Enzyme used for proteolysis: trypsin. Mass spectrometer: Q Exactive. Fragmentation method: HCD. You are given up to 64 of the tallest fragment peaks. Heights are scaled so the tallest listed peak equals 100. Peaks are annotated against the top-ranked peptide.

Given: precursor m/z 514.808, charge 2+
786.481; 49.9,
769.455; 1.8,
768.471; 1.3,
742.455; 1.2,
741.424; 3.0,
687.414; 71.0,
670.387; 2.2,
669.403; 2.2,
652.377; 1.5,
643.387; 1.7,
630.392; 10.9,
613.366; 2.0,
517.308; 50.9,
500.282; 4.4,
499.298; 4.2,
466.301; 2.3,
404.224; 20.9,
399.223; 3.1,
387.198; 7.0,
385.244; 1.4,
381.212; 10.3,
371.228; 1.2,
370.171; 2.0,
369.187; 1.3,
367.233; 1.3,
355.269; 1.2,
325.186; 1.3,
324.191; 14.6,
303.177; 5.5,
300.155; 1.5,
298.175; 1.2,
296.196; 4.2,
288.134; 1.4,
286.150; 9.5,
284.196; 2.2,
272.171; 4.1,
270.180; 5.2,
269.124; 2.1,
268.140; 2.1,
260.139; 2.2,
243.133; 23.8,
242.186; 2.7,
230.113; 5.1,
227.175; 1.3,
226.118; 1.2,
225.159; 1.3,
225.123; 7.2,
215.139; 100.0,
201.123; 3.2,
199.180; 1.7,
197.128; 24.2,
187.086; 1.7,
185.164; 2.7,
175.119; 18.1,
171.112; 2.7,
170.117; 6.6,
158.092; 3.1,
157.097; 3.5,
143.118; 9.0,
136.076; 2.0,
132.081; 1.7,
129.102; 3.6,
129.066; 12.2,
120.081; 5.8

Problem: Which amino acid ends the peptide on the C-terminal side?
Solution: R (arginine).

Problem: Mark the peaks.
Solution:
y1 175.119
y2 303.177
y3 404.224
y4 517.308
y5 630.392
y6 687.414
y7 786.481
b2 243.133
b4 399.223
y1-NH3 158.092
y2-NH3 286.150
y3-NH3 387.198
y4-H2O 499.298
y4-NH3 500.282
y5-NH3 613.366
y6-H2O 669.403
y6-NH3 670.387
y7-H2O 768.471
y7-NH3 769.455
b2-H2O 225.123
b3-H2O 324.191
b4-H2O 381.212
a2 215.139
a4 371.228
int. VG-CO 129.102
int. GI-CO 143.118
int. VG 157.097
int. GI 171.112
int. IL-CO 199.180
int. IL 227.175
int. TQ 230.113
int. IVG 270.180
int. GIL 284.196
int. GILT 385.244

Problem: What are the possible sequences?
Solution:
  EIVGILTQR [0.99]

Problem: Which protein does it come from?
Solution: CBS domain-containing protein (KsCSTR_19410, A0A2C9CBW4, Kuenenia stuttgartiensis), residues 42 to 50 (not unique: other genes encoding it, 1).